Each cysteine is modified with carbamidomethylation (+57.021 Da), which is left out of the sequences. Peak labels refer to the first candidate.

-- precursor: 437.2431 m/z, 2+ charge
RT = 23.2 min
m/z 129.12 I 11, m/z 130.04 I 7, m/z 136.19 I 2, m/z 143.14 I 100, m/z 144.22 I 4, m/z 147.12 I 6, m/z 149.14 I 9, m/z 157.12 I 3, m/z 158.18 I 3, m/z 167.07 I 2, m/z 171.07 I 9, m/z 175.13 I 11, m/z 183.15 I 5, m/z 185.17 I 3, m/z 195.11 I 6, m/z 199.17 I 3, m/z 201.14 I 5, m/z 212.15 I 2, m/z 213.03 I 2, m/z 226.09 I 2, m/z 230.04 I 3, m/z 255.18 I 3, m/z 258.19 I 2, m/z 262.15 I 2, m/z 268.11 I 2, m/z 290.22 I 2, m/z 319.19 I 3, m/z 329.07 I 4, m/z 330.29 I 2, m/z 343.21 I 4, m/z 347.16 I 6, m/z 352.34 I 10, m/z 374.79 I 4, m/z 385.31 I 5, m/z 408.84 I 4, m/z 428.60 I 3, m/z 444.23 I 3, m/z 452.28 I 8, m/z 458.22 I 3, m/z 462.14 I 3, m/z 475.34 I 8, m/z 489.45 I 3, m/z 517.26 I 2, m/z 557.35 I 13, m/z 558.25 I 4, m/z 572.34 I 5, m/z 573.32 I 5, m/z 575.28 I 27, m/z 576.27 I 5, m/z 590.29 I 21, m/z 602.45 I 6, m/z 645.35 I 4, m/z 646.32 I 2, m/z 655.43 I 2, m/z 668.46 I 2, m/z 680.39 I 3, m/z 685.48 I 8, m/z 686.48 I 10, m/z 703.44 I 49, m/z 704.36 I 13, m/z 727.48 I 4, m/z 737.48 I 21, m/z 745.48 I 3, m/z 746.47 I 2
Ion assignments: 147.12 [y1], 262.15 [y2], 319.19 [y3], 475.34 [y4], 590.29 [y5], 703.44 [y6], 352.34 [y6^2], 171.07 [b2], 727.48 [b7], 129.12 [y1-H2O], 458.22 [y4-NH3], 572.34 [y5-H2O], 573.32 [y5-NH3], 143.14 [a2], 704.36 [y6+i]
ID: GILDRGDK
How sure: 99%
Alternatives: none close
Calculated mass: 872.4716 Da
Intensity explained: 51%
Bonds covered: 6 of 7
From protein: citrate synthase (unknown stereospecificity) (MSMEG_5676, A0R421)
Location: 237-244
Species: Mycolicibacterium smegmatis
Neutral mass: 872.472 Da
Order taken from the database: G1-I2

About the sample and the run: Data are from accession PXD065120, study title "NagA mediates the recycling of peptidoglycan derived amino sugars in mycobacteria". organism=Mycolicibacterium smegmatis. Conditions of this sample: material: whole cells; medium: Middlebrook 7H9; time: mid-exponential phase (OD600 0.8); genotype: wild type. The proteins had been digested by trypsin. Tandem mass spectra were obtained on Orbitrap Fusion. Fragment tolerance: 0.5 m/z.